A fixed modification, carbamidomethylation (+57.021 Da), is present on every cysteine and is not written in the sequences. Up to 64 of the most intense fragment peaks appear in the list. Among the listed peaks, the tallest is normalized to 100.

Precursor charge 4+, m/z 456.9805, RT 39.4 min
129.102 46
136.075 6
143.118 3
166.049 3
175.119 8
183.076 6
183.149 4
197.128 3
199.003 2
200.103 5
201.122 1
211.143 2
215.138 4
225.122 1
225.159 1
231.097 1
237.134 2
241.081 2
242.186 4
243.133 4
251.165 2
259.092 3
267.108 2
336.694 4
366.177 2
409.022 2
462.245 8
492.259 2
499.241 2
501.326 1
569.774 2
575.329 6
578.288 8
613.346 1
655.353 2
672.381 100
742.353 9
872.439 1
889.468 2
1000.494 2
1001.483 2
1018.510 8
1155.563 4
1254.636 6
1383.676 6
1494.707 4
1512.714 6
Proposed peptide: AQLEEVHEQMEGLRR
How sure: almost certain, 99%
Modified residues: none
Formula: C75H125N25O26S
Theoretical neutral mass: 1823.8948 Da
Precursor error: -1.1 ppm
Share of listed intensity explained: 23%
Backbone bonds with an ion: 9 of 14
Observed mass: 1823.893 Da
Fragment ions: 175.119: y1 | 183.076: b2-NH3 | 200.103: b2 | 251.165: y4^2 | 366.177: internal-EVH | 501.326: y4 | 569.774: y9-NH3^2 | 578.288: y9^2 | 613.346: y5-NH3 | 872.439: y7-NH3 | 889.468: y7 | 1000.494: y8-H2O | 1001.483: y8-NH3 | 1018.510: y8 | 1155.563: y9 | 1254.636: y10 | 1383.676: y11 | 1512.714: y12

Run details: The specimen is from Schistosoma mansoni. Experimental condition: material: esophageal fragment of adult worm; time: adult, 45 days after mouse infection. Proteolytic enzyme: trypsin. For these measurements the instrument was Q Exactive HF.